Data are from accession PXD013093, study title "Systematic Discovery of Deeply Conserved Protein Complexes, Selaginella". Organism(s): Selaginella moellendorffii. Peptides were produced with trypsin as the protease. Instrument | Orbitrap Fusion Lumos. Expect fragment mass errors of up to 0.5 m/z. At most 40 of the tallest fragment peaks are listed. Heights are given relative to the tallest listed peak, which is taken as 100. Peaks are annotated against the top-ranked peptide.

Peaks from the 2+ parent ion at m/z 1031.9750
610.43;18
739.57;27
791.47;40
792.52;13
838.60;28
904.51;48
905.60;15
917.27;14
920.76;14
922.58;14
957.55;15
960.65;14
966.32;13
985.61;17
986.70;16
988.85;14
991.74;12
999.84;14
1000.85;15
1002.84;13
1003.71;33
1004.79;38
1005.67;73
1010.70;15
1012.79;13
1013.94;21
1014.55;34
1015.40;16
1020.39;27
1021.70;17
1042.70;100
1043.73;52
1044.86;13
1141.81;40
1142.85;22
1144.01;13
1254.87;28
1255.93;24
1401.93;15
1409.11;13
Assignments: 610.43: y6, 739.57: y7, 791.47: b6-H2O, 838.60: y8, 904.51: b7-H2O, 922.58: b7, 985.61: y9, 1003.71: b8-H2O, 1021.70: b8, 1042.70: y10, 1043.73: y10+i, 1141.81: y11, 1142.85: y11+i, 1254.87: y12, 1255.93: y12+i, 1401.93: y13
Peptide: EQM[Oxidation]EQFLVGFVEGYAGDK - probable
PTMs: oxidation on M3
Molecular formula: C92H135N21O31S
Theoretical neutral mass: 2061.9354 Da
Precursor error: +0.0 ppm
Bond coverage: 8 of 17
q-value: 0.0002
Taxon: Selaginella moellendorffii
Measured neutral mass: 2061.935 Da
Residues the ladder does not order: E1-Q5, G13-K18